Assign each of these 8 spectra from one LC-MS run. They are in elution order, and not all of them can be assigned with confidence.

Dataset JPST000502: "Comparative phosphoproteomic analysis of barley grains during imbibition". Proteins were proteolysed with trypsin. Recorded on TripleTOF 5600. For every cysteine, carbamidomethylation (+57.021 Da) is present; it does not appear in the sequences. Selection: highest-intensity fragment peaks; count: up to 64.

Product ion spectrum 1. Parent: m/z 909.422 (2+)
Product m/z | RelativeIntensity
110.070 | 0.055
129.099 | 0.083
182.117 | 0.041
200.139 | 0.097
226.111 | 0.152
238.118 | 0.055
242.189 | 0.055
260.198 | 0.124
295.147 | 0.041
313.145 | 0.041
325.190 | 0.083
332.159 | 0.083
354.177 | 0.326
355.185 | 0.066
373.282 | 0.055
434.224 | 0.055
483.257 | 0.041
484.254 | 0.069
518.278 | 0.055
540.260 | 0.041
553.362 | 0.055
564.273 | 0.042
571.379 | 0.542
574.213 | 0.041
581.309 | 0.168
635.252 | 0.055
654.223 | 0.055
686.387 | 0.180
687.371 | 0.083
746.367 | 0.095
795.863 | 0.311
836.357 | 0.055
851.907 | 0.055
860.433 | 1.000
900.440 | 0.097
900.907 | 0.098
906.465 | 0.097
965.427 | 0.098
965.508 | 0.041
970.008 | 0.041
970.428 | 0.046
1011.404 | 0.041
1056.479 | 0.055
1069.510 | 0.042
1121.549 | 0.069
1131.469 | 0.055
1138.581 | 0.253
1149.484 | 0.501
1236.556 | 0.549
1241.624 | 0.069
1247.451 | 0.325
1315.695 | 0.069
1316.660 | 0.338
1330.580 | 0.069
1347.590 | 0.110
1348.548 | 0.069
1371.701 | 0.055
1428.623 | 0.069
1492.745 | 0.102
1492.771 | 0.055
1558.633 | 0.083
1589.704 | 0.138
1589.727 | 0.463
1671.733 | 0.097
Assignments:
  260.198 y2
  332.159 b3-18
  373.282 y3
  553.362 y5-18
  571.379 y5
  836.357 b14(2+)
  860.433 prec-98(2+)
  900.907 prec-17(2+)
  965.427 b8
  1149.484 b10-98
  1241.624 y11-98
  1247.451 b10
  1347.590 b12-98
  1558.633 b13
  1671.733 b14
Candidate: YSVEDSQRS[Phospho]DPTLLK (confidence 75%); or YSVEDS[Phospho]QRSDPTLLK (confidence 15%); or other (confidence 10%)
The doubt is over which residue is modified.

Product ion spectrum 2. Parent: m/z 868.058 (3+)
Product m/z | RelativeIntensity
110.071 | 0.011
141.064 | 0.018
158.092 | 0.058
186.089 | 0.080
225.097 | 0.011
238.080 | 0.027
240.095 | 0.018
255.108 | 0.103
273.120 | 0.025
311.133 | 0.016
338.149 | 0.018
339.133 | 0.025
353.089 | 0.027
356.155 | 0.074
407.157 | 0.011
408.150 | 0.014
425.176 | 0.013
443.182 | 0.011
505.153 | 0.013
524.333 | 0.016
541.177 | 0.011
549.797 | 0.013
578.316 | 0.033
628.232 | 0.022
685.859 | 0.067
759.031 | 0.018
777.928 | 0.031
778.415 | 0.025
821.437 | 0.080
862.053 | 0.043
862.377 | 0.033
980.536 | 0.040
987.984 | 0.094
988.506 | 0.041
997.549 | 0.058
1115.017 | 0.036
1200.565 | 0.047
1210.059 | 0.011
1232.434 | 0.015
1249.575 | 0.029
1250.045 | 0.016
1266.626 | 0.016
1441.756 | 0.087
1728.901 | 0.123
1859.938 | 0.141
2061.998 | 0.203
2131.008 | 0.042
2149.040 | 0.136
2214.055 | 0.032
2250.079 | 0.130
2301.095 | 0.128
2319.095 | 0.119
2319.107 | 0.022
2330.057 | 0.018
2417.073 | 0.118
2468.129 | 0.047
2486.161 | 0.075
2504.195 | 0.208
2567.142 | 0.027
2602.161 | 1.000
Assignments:
  158.092 a2
  186.089 b2
  255.108 b3-18
  273.120 b3
  356.155 b4-18
  443.182 b5-98
  524.333 y4-17
  549.797 y10(2+)
  578.316 y11(2+)
  685.859 y13(2+)
  777.928 y15(2+)
  821.437 y16(2+)
  862.053 prec-18(3+)
  862.377 prec-17(3+)
  980.536 y9-17
  987.984 y19(2+)
  997.549 y9
  1115.017 y21(2+)
  1232.434 b12
  1441.756 y14
  1728.901 y17
  1859.938 y18
  2061.998 y20
  2131.008 y21-98
  2319.095 y23-98
  2330.057 y22
  2417.073 y23
  2602.161 prec
Candidate: NASTS[Phospho]SDMSSLASQGTPSNSAPLRR (confidence 40%); or NASTSS[Phospho]DMSSLASQGTPSNSAPLRR (confidence 40%); or NAST[Phospho]SSDMSSLASQGTPSNSAPLRR (confidence 10%); or NAS[Phospho]TSSDMSSLASQGTPSNSAPLRR (confidence 10%)
The doubt is over which residue is modified.

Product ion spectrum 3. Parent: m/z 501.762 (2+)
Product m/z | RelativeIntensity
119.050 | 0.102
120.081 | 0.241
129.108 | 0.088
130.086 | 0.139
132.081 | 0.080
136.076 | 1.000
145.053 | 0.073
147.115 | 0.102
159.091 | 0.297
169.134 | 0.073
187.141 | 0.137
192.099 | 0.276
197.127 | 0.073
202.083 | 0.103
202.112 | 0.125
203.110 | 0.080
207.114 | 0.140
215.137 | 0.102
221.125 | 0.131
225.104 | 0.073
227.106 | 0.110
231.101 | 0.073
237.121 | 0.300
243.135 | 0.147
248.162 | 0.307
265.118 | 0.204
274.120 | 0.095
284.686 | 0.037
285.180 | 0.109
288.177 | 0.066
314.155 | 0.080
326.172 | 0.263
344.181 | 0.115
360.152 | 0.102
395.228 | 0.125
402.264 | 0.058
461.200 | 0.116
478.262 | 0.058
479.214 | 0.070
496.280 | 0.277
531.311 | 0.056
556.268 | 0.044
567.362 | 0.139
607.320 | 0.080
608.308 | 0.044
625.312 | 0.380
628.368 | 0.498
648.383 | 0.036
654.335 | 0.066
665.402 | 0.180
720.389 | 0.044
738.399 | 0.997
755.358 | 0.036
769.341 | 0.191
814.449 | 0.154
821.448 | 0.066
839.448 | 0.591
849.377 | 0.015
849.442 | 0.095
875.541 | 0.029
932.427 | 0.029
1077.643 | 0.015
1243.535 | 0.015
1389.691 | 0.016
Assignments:
  120.081 imm. F
  130.086 y1-17
  136.076 imm. Y
  147.115 y1
  197.127 int(TI-18)
  215.137 int(TI)
  237.121 a2
  243.135 int(IE)
  248.162 y2
  265.118 b2
  326.172 int(TIE-18)
  344.181 int(TIE)
  395.228 y3
  478.262 y4-18
  479.214 int(ETFT)
  496.280 y4
  625.312 y5
  720.389 y6-18
  738.399 y6
  755.358 b6
  821.448 y7-18
  839.448 y7
Candidate: YTIETFTK (confidence 99%)

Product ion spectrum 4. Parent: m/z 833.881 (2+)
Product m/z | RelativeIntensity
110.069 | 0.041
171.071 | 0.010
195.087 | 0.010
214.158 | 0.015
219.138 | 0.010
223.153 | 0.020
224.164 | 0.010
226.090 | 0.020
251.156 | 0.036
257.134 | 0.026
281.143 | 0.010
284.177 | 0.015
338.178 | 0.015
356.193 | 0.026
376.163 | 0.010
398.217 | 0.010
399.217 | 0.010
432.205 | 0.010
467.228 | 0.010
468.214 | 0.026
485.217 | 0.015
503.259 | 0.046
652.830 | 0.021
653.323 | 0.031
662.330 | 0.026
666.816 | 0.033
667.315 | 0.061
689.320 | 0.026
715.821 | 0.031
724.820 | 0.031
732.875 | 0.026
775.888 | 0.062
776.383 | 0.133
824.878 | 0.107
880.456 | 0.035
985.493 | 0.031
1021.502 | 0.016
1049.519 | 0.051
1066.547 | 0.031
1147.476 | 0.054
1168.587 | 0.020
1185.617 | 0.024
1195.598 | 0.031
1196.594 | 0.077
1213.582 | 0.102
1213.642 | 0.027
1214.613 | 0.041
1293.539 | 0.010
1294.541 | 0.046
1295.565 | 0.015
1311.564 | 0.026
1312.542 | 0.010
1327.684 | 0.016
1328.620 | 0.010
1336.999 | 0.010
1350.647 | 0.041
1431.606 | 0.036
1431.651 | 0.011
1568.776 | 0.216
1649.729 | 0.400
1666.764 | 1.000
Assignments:
  110.069 imm. H
  214.158 a2
  219.138 y2
  338.178 b3-18
  356.193 b3
  398.217 int(FHI)
  467.228 b4-18
  468.214 b4-17
  503.259 y4
  689.320 y6
  715.821 b12-18(2+)
  724.820 b12(2+)
  824.878 prec-18(2+)
  880.456 b8-98
  985.493 y9-98
  1066.547 b10-98
  1147.476 b10-17
  1213.582 b11-98
  1293.539 b11-18
  1294.541 b11-17
  1311.564 b11
  1350.647 b12-98
  1431.606 b12-17
  1666.764 prec
Candidate: QLNEVRAS[Phospho]GEFHIS (confidence 90%)

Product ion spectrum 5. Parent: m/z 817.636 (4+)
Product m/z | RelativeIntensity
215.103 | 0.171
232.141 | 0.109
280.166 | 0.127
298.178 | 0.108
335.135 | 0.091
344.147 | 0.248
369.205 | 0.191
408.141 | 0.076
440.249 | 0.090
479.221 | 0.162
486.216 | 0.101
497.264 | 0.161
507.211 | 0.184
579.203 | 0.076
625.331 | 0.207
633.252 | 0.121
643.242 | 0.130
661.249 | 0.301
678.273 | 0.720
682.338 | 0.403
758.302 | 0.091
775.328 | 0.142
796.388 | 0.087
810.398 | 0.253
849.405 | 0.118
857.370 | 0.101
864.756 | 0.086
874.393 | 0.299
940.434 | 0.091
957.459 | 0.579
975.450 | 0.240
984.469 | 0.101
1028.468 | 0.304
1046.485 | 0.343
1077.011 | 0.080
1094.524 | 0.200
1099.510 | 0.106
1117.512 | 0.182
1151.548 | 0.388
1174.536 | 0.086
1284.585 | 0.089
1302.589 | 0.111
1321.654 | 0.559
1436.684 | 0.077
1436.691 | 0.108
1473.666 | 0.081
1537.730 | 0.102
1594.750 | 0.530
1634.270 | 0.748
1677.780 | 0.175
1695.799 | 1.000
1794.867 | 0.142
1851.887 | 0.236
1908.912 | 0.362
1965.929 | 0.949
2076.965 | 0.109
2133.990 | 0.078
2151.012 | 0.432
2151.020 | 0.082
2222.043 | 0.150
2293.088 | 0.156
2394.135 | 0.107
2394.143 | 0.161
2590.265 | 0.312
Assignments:
  215.103 b2
  232.141 y2
  280.166 int(PVT-18)
  298.178 int(PVT)
  335.135 int(YGN)
  344.147 b3
  408.141 int(DEY)
  440.249 int(PVTAA)
  497.264 y4
  507.211 b4
  661.249 b6-17
  678.273 b6
  682.338 y6
  758.302 b7-17
  775.328 b7
  810.398 y7
  857.370 b8-17
  874.393 b8
  940.434 y8-17
  957.459 y8
  975.450 b9
  1028.468 b10-18
  1046.485 b10
  1094.524 y9
  1099.510 b11-18
  1117.512 b11
  1151.548 y10
  1174.536 b12
  1284.585 b13-18
  1302.589 b13
  1321.654 y12
  1436.684 y13
  1473.666 b16
  1537.730 y14
  1594.750 y15
  1634.270 prec(2+)
  1677.780 y16-18
  1695.799 y16
  1794.867 y17
  1851.887 y18
  1908.912 y19
  1965.929 y20
  2076.965 y21-17
  2133.990 y22-17
  2151.012 y22
  2222.043 y23
  2293.088 y24
  2394.135 y25
  2590.265 y27
Candidate: VDEYGNPVTAAGQGGGVTGTDGLGHFQGQQHGR (confidence 99%)

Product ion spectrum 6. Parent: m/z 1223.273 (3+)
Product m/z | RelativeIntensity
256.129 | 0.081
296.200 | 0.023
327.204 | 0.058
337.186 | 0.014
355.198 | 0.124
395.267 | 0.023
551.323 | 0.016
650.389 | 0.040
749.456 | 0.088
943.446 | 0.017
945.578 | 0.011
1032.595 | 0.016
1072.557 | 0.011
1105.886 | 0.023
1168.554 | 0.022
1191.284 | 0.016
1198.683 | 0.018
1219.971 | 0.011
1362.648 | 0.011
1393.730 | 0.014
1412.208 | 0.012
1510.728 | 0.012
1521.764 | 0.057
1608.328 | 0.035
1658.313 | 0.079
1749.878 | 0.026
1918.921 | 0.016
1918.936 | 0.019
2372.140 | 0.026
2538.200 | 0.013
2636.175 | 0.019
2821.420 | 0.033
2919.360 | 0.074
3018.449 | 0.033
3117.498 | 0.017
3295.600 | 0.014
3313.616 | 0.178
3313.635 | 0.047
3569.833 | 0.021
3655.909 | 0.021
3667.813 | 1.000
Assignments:
  256.129 b3
  327.204 a4
  337.186 b4-18
  355.198 b4
  395.267 int(VPVV)
  551.323 b6
  650.389 b7
  749.456 b8
  943.446 y8
  945.578 b10
  1032.595 b11
  1168.554 y10
  1198.683 b13-98
  1362.648 y27-98(2+)
  1393.730 b14
  1521.764 y14
  1608.328 y32-98(2+)
  1749.878 b17
  1918.921 y19
  2372.140 b25
  2538.200 y25-98
  2636.175 y25
  2821.420 y28-98
  2919.360 y28
  3018.449 y29
  3117.498 y30
  3295.600 y32-18
  3313.616 y32
  3667.813 prec
Candidate: SPAVPVVVPVSPS[Phospho]PEVQPAGGDGAPKPQPEEQQQGK (confidence 80%); or SPAVPVVVPVS[Phospho]PSPEVQPAGGDGAPKPQPEEQQQGK (confidence 10%)
The doubt is over which residue is modified.

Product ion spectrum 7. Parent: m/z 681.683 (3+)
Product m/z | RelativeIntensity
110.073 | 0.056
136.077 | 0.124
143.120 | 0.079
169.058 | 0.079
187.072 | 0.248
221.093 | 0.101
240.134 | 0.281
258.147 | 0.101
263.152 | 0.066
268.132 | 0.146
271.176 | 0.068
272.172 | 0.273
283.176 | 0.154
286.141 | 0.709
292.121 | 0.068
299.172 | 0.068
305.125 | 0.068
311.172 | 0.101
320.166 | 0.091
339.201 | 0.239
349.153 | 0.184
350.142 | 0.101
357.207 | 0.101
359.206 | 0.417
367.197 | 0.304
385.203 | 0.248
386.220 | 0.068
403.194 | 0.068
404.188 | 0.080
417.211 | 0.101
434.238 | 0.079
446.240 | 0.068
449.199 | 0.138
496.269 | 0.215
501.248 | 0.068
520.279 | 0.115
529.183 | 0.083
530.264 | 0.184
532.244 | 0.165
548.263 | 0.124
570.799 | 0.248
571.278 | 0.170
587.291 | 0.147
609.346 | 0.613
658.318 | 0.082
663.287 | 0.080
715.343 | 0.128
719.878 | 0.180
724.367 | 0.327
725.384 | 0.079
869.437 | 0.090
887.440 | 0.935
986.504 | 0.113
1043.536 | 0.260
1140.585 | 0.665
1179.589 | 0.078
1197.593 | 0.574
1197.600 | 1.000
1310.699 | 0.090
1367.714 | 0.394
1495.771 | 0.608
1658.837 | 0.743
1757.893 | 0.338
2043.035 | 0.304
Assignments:
  110.073 imm. H
  136.077 imm. Y
  169.058 b2-18
  187.072 b2
  221.093 int(YG)
  258.147 a3
  268.132 b3-18
  272.172 y2
  286.141 b3
  299.172 int(GAGI)
  311.172 int(GPGV)
  349.153 int(YGAG)
  359.206 y3
  367.197 b4-18
  385.203 b4
  496.269 y4
  520.279 a5
  530.264 b5-18
  532.244 int(PGVYD)
  548.263 b5
  570.799 y10(2+)
  587.291 b6-18
  609.346 y5
  658.318 b7-18
  715.343 b8-18
  719.878 y14(2+)
  724.367 y6
  869.437 y7-18
  887.440 y7
  986.504 y8
  1043.536 y9
  1140.585 y10
  1179.589 y11-18
  1197.600 y11
  1310.699 y12
  1367.714 y13
  1495.771 y15
  1658.837 y16
  1757.893 y17
  2043.035 prec
Candidate: EGVVYGAGIGPGVYDIHSPR (confidence 99%)

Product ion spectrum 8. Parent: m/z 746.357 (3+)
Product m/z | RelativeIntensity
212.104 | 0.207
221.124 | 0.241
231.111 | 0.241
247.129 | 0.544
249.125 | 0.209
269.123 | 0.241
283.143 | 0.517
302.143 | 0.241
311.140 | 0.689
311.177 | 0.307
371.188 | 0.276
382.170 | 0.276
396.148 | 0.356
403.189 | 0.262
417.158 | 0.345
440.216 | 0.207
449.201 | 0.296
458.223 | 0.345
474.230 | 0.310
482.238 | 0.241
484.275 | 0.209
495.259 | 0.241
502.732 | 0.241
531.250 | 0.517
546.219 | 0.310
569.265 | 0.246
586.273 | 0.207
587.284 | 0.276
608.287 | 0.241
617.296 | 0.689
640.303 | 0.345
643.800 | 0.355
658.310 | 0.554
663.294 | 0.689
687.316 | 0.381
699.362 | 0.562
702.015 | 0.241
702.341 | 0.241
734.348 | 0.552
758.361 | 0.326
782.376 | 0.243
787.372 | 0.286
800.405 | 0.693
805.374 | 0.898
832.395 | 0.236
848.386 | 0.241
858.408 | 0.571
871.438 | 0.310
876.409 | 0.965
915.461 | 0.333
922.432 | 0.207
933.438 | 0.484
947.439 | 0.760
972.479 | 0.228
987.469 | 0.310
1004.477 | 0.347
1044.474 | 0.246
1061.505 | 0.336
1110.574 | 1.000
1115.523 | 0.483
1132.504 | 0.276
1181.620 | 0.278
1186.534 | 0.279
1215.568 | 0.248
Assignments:
  231.111 b2-18
  247.129 y2
  249.125 b2
  449.201 b4
  458.223 int(SLQE)
  484.275 int(LQEI)
  546.219 b5-18
  663.294 b6
  687.316 y6-17
  734.348 b7
  758.361 y7-17
  787.372 b8-18
  805.374 b8
  832.395 y8
  858.408 b9-18
  876.409 b9
  933.438 y9
  947.439 b10
  987.469 y10-17
  1004.477 b11
  1061.505 b12
  1215.568 b14-18
Candidate: FTAEDVAAAAGGATATGASLQEID (confidence 99%)